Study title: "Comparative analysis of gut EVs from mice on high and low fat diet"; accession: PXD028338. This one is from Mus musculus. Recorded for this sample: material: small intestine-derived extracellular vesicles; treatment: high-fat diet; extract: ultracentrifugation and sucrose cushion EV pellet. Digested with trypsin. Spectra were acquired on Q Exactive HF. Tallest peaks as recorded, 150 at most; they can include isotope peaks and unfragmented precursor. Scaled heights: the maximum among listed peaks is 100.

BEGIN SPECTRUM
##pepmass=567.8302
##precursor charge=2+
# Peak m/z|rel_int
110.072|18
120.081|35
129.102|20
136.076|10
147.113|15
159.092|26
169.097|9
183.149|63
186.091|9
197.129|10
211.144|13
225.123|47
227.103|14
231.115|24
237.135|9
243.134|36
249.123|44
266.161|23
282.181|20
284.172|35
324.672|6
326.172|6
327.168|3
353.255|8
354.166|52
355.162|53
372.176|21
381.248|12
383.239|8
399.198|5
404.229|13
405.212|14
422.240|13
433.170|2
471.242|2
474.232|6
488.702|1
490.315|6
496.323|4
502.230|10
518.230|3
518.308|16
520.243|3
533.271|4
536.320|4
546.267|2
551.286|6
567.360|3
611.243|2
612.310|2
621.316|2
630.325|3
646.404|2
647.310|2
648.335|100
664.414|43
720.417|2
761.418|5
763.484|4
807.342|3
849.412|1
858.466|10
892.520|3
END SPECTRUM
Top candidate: [Formyl]-LTEVPALVHK
Conf.: 75%
Alternatives: LT[Formyl]EVPALVHK - 10%; something else - 15%
The site of the modification is ambiguous.
Source protein: Pregnancy zone protein (Pzp, Q61838) | Position in protein: 899-908 | Protein's organism: Mus musculus | Measured neutral mass: 1133.646 Da
Peak labels (first sequence):
147.113	y1
284.172	y2
383.239	y3
496.323	y4
664.414	y6
763.484	y7
892.520	y8
243.134	b2
372.176	b3
471.242	b4
129.102	y1-H2O
266.161	y2-H2O
225.123	b2-H2O
354.166	b3-H2O
282.181	internal PAL
326.172	internal EVP
381.248	internal VPAL
518.308	internal PALVH
110.072	imm. H